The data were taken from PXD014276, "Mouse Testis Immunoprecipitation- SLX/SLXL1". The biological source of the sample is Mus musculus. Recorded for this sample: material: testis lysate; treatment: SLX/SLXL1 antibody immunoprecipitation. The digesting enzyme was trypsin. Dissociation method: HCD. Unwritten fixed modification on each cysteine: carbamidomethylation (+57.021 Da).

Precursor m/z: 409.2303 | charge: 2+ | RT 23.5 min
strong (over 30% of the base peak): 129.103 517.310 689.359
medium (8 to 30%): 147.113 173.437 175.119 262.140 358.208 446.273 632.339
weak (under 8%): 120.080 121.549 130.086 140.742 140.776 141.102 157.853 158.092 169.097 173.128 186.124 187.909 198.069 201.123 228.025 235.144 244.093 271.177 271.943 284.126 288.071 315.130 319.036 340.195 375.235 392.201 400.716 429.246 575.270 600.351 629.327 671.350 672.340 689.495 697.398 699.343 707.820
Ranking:
* KGDAASLR (99%)
Modified residues: none; Chemical formula: C33H60N12O12; Monoisotopic mass: 816.4454 Da; Intensity explained: 63%; Bonds covered: 6 of 7; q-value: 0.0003; Protein: Gem-associated protein 5 (Gemin5, Q8BX17); Location: 1061-1068; Observed mass: 816.446 Da; Residues the ladder does not order: S6-L7
Annotated peaks:
158.09 y1-17
169.10 b2-17
173.13 internal SL-28
175.12 y1
186.12 b2
201.12 internal SL
244.09 internal GDA
271.18 y2-17
284.13 b3-17
315.13 internal GDAA
358.21 y3-17
375.24 y3
400.72 p-17^2
429.25 y4-17
446.27 y4
517.31 y5
632.34 y6
671.35 y7-18
689.36 y7